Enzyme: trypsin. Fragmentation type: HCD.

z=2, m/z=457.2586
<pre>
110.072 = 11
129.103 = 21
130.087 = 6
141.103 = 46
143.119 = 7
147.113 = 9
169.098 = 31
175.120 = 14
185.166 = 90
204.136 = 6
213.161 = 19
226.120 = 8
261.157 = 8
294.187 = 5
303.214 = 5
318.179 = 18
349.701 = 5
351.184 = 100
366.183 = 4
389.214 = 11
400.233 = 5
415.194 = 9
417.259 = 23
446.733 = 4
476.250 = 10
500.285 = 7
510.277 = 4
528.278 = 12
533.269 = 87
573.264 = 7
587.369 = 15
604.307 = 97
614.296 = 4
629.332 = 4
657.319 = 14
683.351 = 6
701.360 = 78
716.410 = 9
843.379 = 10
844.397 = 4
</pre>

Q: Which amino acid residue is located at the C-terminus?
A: Lysine, written K.

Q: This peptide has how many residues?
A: Number of residues: 11.

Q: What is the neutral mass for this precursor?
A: Take the m/z, subtract 1.00728, multiply what remains by 2, and you get 912.503 Da.

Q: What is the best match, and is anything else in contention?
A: VIPAGSAGGGK
Confidence in the match: 0.99
Not ruled out: nothing close

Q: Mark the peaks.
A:
147.113,y1
204.136,y2
261.157,y3
318.179,y4
389.214,y5
476.250,y6
533.269,y7
604.307,y8
701.360,y9
351.184,y9^2+
213.161,b2
129.103,y1-H2O
130.087,y1-NH3
683.351,y9-H2O
185.166,a2
141.103,internal PA-CO
169.098,internal PA
226.120,internal PAG

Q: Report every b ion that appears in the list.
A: b2.

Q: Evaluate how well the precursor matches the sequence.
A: Error -0.3 ppm vs. calculated m/z 457.2587.

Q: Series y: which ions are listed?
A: y1, y2, y3, y4, y5, y6, y7, y8 and y9.

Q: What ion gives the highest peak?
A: Identity of m/z 351.184: y9^2+ - the last 9 residues (PAGSAGGGK), charge 2+.